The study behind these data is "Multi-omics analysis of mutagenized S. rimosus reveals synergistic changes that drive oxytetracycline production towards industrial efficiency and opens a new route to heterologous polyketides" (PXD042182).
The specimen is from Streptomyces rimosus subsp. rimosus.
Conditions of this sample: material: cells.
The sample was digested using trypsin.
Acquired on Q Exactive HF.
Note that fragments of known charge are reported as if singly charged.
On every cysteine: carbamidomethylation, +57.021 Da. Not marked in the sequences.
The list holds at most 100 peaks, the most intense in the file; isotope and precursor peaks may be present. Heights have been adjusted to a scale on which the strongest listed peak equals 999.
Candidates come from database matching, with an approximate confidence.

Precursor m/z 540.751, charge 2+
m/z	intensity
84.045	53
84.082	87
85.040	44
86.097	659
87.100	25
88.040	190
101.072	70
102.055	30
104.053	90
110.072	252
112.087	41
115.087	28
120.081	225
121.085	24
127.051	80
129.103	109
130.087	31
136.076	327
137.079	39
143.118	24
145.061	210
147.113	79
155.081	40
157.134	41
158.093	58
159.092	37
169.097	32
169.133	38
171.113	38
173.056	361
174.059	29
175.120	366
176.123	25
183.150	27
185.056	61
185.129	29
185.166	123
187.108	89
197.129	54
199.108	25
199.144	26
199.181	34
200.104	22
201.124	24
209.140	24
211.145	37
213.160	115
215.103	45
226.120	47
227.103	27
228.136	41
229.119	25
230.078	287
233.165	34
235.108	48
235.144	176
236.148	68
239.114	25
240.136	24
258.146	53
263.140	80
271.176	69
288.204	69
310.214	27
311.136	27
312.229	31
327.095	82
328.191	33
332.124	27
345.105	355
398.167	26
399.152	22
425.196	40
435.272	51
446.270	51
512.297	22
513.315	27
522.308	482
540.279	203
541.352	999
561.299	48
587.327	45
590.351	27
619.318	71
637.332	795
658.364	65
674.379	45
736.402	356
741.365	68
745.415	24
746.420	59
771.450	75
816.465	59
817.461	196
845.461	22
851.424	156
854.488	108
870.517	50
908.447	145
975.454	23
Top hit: DGGDVDSFIR (99%)
Modifications: none
Molecular formula: C45H69N13O18
Intensity explained: 50%
Cleavages seen: 8 of 9
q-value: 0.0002
Protein's organism: Streptomyces rimosus
Identified fragments: imm. L/I = 86.097; imm. L/I iso1 = 87.100; a1 = 88.040; imm. R-NH3 = 112.087; imm. F = 120.081; imm. F iso1 = 121.085; a2 = 145.061; y1-NH3 = 158.093; b2 = 173.056; b2 iso1 = 174.059; y1 = 175.120; y1 iso1 = 176.123; internal-DV-CO = 187.108; internal-DV = 215.103; b3 = 230.078; internal-SF = 235.108; y2-NH3 = 271.176; y2 = 288.204; b4-H2O = 327.095; b4 = 345.105; y3 = 435.272; y4 = 522.308; y5-H2O = 619.318; y5 = 637.332; y6 = 736.402; y7 = 851.424; y8 = 908.447